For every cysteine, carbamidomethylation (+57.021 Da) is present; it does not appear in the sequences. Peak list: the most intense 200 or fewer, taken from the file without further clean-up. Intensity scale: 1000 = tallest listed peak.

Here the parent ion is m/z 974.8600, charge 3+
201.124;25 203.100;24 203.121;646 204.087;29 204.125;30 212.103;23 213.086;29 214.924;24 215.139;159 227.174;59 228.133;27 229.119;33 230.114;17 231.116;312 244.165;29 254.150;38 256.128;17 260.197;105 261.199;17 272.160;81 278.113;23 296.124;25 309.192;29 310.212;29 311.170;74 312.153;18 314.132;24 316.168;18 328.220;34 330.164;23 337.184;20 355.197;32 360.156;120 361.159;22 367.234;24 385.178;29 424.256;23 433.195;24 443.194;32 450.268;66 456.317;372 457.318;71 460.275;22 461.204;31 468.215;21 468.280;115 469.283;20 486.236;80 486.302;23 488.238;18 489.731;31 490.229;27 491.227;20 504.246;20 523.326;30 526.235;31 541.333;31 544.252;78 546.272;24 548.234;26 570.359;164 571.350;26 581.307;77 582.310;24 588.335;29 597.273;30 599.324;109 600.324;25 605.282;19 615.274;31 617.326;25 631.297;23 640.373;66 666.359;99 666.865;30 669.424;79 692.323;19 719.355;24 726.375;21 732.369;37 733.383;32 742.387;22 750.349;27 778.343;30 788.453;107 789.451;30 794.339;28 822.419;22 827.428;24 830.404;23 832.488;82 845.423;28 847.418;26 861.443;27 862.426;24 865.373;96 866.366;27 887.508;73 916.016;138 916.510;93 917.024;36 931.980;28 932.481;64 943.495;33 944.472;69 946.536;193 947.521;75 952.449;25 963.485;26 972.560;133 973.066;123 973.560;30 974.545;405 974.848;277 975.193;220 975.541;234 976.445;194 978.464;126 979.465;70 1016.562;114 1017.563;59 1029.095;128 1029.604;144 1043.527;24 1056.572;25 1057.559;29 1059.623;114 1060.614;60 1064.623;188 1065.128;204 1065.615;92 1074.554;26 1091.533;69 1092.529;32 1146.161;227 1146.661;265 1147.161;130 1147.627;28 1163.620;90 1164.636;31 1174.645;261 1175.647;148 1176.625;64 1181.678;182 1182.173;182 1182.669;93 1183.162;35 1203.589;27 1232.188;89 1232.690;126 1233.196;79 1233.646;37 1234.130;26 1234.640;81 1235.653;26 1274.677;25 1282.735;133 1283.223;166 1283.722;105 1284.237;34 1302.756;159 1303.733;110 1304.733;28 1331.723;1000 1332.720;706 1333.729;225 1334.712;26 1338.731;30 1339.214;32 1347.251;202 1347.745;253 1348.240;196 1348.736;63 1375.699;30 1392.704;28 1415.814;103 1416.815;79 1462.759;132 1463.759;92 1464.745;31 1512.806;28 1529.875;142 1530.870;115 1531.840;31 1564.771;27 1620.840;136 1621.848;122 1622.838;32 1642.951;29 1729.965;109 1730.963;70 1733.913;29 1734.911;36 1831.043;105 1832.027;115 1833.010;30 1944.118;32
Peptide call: unassigned

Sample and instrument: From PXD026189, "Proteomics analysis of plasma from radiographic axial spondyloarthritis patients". Sample origin: Homo sapiens. Experimental condition: material: depleted plasma; treatment: adalimumab; clinical group: axial spondyloarthritis, responder. Protein cleavage by trypsin. The peptides were measured on Q Exactive HF.